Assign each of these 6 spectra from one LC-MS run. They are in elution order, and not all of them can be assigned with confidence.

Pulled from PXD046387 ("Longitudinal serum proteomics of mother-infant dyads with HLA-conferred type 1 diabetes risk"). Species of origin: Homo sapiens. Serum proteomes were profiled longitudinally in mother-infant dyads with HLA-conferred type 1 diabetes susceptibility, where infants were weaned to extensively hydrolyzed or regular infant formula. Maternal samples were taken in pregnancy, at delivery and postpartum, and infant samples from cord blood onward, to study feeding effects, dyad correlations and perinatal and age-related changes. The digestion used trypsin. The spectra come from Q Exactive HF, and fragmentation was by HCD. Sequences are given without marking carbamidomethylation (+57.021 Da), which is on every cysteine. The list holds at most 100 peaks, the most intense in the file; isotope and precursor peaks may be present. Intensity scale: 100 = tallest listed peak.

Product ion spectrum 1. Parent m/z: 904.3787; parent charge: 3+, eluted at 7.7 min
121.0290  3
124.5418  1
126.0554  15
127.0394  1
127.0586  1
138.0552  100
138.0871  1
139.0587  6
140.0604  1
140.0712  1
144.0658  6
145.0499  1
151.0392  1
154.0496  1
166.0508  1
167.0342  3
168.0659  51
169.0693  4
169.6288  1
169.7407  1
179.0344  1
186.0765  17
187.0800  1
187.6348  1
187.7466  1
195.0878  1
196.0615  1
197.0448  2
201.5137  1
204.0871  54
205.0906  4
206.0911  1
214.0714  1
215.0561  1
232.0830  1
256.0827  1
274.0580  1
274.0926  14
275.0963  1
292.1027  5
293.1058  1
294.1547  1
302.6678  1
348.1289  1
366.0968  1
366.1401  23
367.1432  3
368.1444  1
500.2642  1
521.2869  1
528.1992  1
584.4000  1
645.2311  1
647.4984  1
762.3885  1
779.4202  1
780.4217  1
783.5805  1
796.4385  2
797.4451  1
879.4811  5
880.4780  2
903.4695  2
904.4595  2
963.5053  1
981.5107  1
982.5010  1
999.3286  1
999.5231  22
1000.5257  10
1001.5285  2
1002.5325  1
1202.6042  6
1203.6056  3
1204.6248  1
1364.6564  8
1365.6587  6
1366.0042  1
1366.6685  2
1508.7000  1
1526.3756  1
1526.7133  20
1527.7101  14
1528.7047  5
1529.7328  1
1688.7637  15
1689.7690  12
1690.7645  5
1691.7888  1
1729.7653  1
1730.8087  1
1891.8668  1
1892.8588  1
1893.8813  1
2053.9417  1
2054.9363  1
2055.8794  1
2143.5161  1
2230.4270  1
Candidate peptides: no reliable match
Precursor neutral mass: 2710.114 Da

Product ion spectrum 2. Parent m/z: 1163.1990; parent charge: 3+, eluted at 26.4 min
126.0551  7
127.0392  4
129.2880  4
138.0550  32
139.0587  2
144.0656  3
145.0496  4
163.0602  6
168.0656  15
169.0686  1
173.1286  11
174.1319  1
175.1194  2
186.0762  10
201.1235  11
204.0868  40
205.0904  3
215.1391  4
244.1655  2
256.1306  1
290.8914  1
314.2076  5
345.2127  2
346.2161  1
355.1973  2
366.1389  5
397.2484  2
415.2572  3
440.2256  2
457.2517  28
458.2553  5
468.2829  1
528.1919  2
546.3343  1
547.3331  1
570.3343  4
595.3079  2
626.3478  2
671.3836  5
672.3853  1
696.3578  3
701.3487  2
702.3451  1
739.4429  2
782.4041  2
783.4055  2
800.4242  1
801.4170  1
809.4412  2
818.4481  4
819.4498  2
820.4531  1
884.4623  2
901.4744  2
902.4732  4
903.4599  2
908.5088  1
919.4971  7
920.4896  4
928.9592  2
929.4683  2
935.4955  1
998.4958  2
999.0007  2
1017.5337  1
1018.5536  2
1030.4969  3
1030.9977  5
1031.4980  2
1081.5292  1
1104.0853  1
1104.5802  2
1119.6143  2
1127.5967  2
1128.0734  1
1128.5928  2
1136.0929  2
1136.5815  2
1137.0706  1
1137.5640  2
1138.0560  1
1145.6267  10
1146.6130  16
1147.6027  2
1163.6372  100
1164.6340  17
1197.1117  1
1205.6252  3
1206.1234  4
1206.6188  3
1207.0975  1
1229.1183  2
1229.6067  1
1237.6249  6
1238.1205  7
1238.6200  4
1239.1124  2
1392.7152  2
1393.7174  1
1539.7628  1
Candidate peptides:
  TVLTPATNHM[Oxidation]GN[Glycan:HexNAc2Hex5]VTFTIPANR 0.90
Share of listed intensity explained: 48%
Source protein: Complement C3 (C3, P01024)
Location: 74-94
Precursor neutral mass: 3486.575 Da
Peaks accounted for: HexNAc = 204.0868, HexNAc fragment = 138.0550, y4+ = 457.2517, HexNAc-2H2O = 168.0656, b2+ = 201.1235, a2+ = 173.1286, HexNAc-H2O = 186.0762, Y1++ M+1 = 1238.1205, y8+ = 919.4971, Y1++ = 1237.6249, y4+ M+1 = 458.2553, HexHexNAc = 366.1389, y6+ = 671.3836, b3+ = 314.2076, Y1++ M+2 = 1238.6200, y7+ = 818.4481, y5+ = 570.3343, y8-NH3+ = 902.4732, internal LT = 215.1391, HexNAc M+1 = 205.0904, b4+ = 415.2572, HexNAc fragment = 144.0656, y7+ M+1 = 819.4498, y4-NH3+ = 440.2256, y1+ = 175.1194, Y1++ M+3 = 1239.1124, y9+ = 1018.5536, y17++ M+1 = 929.4683, HexNAc fragment M+1 = 139.0587, Y0++ = 1136.0929, y8-H2O+ = 901.4744, y17++ = 928.9592, Hex2HexNAc = 528.1919, b4-H2O+ = 397.2484, y7-NH3+ = 801.4170, y6+ M+1 = 672.3853, y7+ M+2 = 820.4531, b9+ = 935.4955, HexNAc-2H2O M+1 = 169.0686, a2+ M+1 = 174.1319

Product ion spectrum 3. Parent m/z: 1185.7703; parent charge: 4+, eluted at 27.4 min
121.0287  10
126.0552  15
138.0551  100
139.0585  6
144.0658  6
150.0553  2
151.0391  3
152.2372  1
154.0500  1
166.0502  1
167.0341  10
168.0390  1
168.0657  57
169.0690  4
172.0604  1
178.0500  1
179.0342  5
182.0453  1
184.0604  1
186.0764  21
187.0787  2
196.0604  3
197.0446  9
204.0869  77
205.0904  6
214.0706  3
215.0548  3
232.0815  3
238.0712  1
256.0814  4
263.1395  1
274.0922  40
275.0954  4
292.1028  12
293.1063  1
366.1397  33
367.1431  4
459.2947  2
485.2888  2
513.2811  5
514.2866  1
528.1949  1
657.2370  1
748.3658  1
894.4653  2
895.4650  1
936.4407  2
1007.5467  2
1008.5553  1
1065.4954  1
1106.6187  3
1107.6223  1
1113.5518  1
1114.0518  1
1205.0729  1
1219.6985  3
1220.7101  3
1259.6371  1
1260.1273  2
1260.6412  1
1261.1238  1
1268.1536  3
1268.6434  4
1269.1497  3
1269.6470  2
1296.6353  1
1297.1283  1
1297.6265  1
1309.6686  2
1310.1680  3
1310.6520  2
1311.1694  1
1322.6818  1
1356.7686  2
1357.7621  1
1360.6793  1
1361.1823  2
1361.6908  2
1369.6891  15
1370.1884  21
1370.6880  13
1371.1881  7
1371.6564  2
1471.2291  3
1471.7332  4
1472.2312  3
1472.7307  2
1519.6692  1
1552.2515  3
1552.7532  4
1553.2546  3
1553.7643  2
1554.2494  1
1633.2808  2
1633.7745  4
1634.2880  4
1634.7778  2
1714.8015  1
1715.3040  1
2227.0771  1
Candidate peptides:
  VYIHPFHLVIHN[Glycan:HexNAc4Hex5NeuAc2]ESTCEQLAK 0.90
Share of listed intensity explained: 81%
Source protein: Angiotensinogen (AGT, P01019)
Location: 27-47
Precursor neutral mass: 4739.052 Da
Peaks accounted for: HexNAc fragment = 138.0551, HexNAc = 204.0869, HexNAc-2H2O = 168.0657, NeuAc-H2O = 274.0922, HexHexNAc = 366.1397, HexNAc-H2O = 186.0764, Y1++ M+1 = 1370.1884, Y1++ = 1369.6891, Y1++ M+2 = 1370.6880, NeuAc = 292.1028, Y1++ M+3 = 1371.1881, HexNAc fragment = 144.0658, HexNAc M+1 = 205.0904, HexNAc fragment M+1 = 139.0585, b4+ = 513.2811, NeuAc-H2O M+1 = 275.0954, HexHexNAc M+1 = 367.1431, Y4++ M+1 = 1633.7745, Y2++ M+1 = 1471.7332, HexNAc-2H2O M+1 = 169.0690, Y3++ M+1 = 1552.7532, Y4++ M+2 = 1634.2880, b9+ = 1106.6187, Y0++ = 1268.1536, Y3++ = 1552.2515, b10+ = 1219.6985, Y3++ M+2 = 1553.2546, Y2++ M+2 = 1472.2312, Y2++ = 1471.2291, b10+ M+1 = 1220.7101, Y4++ = 1633.2808, b11+ = 1356.7686, Y2++ M+3 = 1472.7307, b8+ = 1007.5467, Y4++ M+3 = 1634.7778, y8+ = 936.4407, a4+ = 485.2888, y4+ = 459.2947, HexNAc-H2O M+1 = 187.0787, b7+ = 894.4653, Y3++ M+3 = 1553.7643, b9+ M+1 = 1107.6223, NeuAc M+1 = 293.1063, HexHexNAcNeuAc = 657.2370, b11+ M+1 = 1357.7621, Hex2HexNAc = 528.1949, b4+ M+1 = 514.2866, y6+ = 748.3658, b7+ M+1 = 895.4650, y9+ = 1065.4954, b8+ M+1 = 1008.5553

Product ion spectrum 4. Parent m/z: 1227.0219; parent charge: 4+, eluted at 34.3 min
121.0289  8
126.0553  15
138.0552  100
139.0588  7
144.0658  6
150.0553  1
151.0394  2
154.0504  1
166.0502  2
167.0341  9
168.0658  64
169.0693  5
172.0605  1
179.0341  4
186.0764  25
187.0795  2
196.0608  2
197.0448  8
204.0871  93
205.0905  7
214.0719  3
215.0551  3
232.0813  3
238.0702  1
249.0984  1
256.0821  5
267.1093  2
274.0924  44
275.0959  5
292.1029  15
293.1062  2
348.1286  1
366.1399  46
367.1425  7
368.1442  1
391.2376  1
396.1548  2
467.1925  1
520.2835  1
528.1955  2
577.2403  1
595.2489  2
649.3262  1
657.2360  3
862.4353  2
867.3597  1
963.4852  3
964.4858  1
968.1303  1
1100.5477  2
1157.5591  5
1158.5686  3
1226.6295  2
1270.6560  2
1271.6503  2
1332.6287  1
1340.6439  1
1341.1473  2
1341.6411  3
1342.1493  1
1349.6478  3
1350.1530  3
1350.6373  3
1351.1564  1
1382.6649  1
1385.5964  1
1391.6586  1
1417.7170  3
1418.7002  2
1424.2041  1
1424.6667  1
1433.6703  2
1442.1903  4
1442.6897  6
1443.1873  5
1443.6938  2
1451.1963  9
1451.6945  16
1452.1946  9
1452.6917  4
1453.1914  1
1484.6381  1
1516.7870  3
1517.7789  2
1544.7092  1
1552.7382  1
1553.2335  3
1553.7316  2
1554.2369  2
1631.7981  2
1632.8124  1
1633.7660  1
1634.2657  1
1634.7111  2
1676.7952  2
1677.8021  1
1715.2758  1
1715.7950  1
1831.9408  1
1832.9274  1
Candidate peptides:
  EHEAQSN[Glycan:HexNAc4Hex5NeuAc2]ASLDVFLGHTNVEELMK isolated at M+2 0.90
Share of listed intensity explained: 81%
Source protein: Complement C1r subcomponent (C1R, P00736)
Location: 508-531
Precursor neutral mass: 4904.058 Da (M+2 peak)
Peaks accounted for: HexNAc fragment = 138.0552, HexNAc = 204.0871, HexNAc-2H2O = 168.0658, HexHexNAc = 366.1399, NeuAc-H2O = 274.0924, HexNAc-H2O = 186.0764, Y1++ M+1 = 1451.6945, NeuAc = 292.1029, Y1++ M+2 = 1452.1946, Y1++ = 1451.1963, HexNAc fragment M+1 = 139.0588, HexNAc M+1 = 205.0905, HexHexNAc M+1 = 367.1425, HexNAc fragment = 144.0658, HexNAc-2H2O M+1 = 169.0693, y10+ = 1157.5591, NeuAc-H2O M+1 = 275.0959, Y1++ M+3 = 1452.6917, y13+ = 1516.7870, Y0++ M+1 = 1350.1530, y12+ = 1417.7170, Y0++ = 1349.6478, Y2++ M+1 = 1553.2335, y8+ = 963.4852, y10+ M+1 = 1158.5686, HexHexNAcNeuAc = 657.2360, y13+ M+1 = 1517.7789, y11+ = 1270.6560, b3+ = 396.1548, Hex2HexNAc = 528.1955, y14+ = 1631.7981, y9+ = 1100.5477, y7+ = 862.4353, b5+ = 595.2489, Y2++ M+2 = 1553.7316, Y2++ M+3 = 1554.2369, b2+ = 267.1093, y11+ M+1 = 1271.6503, HexNAc-H2O M+1 = 187.0795, NeuAc M+1 = 293.1062, Y3++ = 1633.7660, y4+ = 520.2835, Y3++ M+1 = 1634.2657, Y2++ = 1552.7382, y5+ = 649.3262, y14+ M+1 = 1632.8124, y8+ M+1 = 964.4858, HexHexNAc M+2 = 368.1442, b5-H2O+ = 577.2403, b2-H2O+ = 249.0984, b8+ = 867.3597, y16+ = 1831.9408, b4+ = 467.1925, y3+ = 391.2376

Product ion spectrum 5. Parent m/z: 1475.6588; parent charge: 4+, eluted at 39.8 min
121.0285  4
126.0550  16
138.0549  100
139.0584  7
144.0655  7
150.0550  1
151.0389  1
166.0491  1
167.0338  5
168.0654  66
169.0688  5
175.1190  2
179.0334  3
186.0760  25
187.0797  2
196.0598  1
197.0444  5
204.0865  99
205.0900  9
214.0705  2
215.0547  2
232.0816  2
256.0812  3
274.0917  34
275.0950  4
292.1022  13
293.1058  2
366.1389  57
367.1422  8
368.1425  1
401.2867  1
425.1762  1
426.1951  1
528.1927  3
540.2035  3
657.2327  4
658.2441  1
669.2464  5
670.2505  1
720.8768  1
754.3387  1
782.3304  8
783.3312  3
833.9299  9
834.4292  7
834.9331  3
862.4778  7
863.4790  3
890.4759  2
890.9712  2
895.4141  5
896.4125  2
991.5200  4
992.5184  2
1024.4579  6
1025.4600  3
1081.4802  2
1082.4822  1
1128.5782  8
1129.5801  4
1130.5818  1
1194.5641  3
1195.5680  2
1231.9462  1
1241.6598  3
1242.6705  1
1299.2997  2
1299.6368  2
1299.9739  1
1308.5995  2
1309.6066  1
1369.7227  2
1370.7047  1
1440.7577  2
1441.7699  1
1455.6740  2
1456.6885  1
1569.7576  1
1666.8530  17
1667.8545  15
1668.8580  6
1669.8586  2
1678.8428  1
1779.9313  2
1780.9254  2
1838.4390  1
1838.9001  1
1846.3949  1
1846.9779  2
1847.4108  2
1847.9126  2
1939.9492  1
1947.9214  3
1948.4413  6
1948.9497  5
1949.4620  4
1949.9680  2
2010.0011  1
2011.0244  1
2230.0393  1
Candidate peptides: unidentified
Precursor neutral mass: 5898.606 Da

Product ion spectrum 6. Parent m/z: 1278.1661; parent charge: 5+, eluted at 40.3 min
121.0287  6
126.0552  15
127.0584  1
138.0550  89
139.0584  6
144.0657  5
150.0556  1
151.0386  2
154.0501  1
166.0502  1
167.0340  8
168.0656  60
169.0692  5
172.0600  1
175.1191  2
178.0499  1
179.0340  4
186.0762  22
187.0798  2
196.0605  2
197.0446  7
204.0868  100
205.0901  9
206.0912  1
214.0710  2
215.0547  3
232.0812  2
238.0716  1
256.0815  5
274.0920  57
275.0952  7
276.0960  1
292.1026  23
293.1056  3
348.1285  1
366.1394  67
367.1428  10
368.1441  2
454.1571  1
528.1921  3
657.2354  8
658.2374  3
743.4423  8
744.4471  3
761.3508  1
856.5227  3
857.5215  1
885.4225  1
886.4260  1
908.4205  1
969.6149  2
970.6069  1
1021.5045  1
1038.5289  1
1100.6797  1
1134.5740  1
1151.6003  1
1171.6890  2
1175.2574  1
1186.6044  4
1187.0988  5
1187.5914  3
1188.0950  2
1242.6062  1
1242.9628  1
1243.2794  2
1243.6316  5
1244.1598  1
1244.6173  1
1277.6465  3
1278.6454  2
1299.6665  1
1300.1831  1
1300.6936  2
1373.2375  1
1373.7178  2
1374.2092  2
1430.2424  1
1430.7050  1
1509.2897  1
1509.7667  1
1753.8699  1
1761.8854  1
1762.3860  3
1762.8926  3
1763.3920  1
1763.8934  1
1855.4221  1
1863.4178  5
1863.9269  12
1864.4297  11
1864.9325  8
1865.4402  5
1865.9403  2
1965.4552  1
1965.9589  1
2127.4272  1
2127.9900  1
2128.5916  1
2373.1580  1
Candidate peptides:
  YTGNASALFILPDQDKMEEVEAMLLPETLKR carrying about 2864 Da of N-glycan of unsettled composition 0.90
Precursor neutral mass: 6385.794 Da
Peaks accounted for: HexNAc = 204.0868, HexNAc fragment = 138.0550, HexHexNAc = 366.1394, HexNAc-2H2O = 168.0656, HexNAc-H2O = 186.0762, Y1++ M+1 = 1863.9269, Y1++ M+2 = 1864.4297, HexHexNAc M+1 = 367.1428, HexNAc M+1 = 205.0901, Y1++ M+3 = 1864.9325, y6+ = 743.4423, HexNAc fragment M+1 = 139.0584, HexNAc fragment = 144.0657, y20++ M+1 = 1187.0988, Y1++ = 1863.4178, HexNAc-2H2O M+1 = 169.0692, y20++ = 1186.6044, Hex2HexNAc = 528.1921, y20++ M+2 = 1187.5914, y6+ M+1 = 744.4471, Y0++ M+1 = 1762.3860, y7+ = 856.5227, Y0++ M+2 = 1762.8926, HexHexNAc M+2 = 368.1441, HexNAc-H2O M+1 = 187.0798, y20++ M+3 = 1188.0950, y1+ = 175.1191, y8+ = 969.6149, y10+ = 1171.6890, Y0++ = 1761.8854, b10+ = 1038.5289, b10-NH3+ = 1021.5045, Y0++ M+3 = 1763.3920, Y1+++ = 1242.6062, b11+ = 1151.6003, y22++ = 1299.6665, b11-NH3+ = 1134.5740, b8-NH3+ = 761.3508, b26-NH3++ = 1430.7050, HexNAc M+2 = 206.0912, y23++ = 1373.2375, y7+ M+1 = 857.5215